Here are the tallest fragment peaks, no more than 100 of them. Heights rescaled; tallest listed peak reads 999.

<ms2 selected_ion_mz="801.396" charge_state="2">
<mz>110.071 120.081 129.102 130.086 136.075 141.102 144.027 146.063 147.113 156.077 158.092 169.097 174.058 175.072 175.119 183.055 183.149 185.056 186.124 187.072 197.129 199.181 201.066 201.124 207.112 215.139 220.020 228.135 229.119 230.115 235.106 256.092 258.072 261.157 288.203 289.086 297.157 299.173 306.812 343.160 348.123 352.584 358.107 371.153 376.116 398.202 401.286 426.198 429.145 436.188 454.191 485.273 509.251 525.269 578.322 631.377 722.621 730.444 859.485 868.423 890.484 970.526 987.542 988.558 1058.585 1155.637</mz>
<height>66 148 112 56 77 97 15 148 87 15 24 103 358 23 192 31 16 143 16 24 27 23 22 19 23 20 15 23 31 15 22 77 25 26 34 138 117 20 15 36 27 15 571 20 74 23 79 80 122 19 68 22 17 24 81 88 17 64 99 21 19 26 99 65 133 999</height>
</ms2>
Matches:
* [Acetyl]-MDSAPAQEVTELLR: 99%
Modified residues: acetylation on the N-terminus | Intensity explained: 72% | Backbone bonds with an ion: 12 of 13 | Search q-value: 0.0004
Fragment ions: 141.102 -> int. AP-CO | 146.063 -> a1 | 158.092 -> y1-NH3 | 169.097 -> int. AP | 174.058 -> b1 | 175.119 -> y1 | 201.124 -> int. VT | 229.119 -> int. EV | 288.203 -> y2 | 289.086 -> b2 | 297.157 -> int. PAQ | 348.123 -> a3 | 358.107 -> b3-H2O | 376.116 -> b3 | 401.286 -> y3 | 426.198 -> int. PAQE | 429.145 -> b4-H2O | 485.273 -> y8-H2O²⁺ | 525.269 -> int. PAQEV | 578.322 -> y10²⁺ | 631.377 -> y5 | 730.444 -> y6 | 859.485 -> y7 | 970.526 -> y8-NH3 | 987.542 -> y8 | 1058.585 -> y9 | 1155.637 -> y10

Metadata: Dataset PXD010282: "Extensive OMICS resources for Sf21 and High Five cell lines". The study covers Spodoptera frugiperda and Trichoplusia ni. Experimental condition: strain: Sf21; material: cells; extract: tryptic peptides, high pH reversed-phase prefractionated; method: MaxQuant Andromeda peak list, HCD FTMS. Digestion was done with trypsin. Where isotope peaks gave a fragment's charge, it was converted to its singly charged m/z.